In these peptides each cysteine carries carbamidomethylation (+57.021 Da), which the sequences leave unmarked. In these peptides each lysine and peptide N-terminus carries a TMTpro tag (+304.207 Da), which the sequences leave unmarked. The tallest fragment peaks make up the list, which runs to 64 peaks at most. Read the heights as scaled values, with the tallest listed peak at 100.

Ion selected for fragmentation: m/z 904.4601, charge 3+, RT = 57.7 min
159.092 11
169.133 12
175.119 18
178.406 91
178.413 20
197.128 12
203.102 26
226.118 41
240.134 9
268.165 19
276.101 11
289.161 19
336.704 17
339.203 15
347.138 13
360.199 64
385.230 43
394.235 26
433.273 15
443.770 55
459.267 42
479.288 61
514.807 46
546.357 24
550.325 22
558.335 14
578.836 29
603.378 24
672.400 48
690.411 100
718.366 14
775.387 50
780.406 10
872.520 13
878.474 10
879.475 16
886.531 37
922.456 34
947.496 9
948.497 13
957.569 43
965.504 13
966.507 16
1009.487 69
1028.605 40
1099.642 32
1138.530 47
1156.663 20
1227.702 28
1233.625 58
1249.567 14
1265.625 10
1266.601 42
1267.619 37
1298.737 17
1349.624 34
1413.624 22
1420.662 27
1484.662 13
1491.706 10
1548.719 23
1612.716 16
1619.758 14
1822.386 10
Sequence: GALGSPVAAAGAAM[Oxidation]QESFGCVVANR, high
Elemental formula: C108[13C]7H188N32[15N]2O37S2 | Backbone bonds with an ion: 21 of 24 | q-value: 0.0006 | Protein match: Intracellular hyaluronan-binding protein 4 (HABP4, Q5JVS0) | Observed mass: 2710.358 Da | Order not shown by the fragments: G1-A2, P6-V7, M14-Q15
Ion assignments:
y1 175.119
y2 289.161
y3 360.199
y4 459.267
y5 558.335
y6 718.366
y7 775.387
y8 922.456
y9 1009.487
y10 1138.530
y12 1413.624
y13 1484.662
y15 1612.716
b2 433.273
b3 546.357
b4 603.378
b5 690.411
b7 886.531
b8 957.569
b9 1028.605
b10 1099.642
b11 1156.663
b12 1227.702
b13 1298.737
y11-NH3 1249.567
y12-CH4SO 1349.624
y13-CH4SO 1420.662
y14-CH4SO 1491.706
y15-CH4SO 1548.719
y16-CH4SO 1619.758
b5-H2O 672.400
internal PV-CO 169.133
internal PV 197.128
internal PVA 268.165
internal M[Oxidation]Q 276.101
internal PVAA 339.203
internal AM[Oxidation]Q 347.138

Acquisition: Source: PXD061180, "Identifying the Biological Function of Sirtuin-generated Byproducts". Sample origin: Homo sapiens. The sample: strain: HCT116; material: cell lysate; extract: soluble fraction after 48-58 °C heat gradient; multiplexed treatments: water control, O-acetyl-ADP-ribose, ADP-ribose, nicotinamide, NAD, AMP (1 mM each). Protease used: trypsin. Instrument used: Orbitrap Fusion Lumos. Fragmentation used: HCD.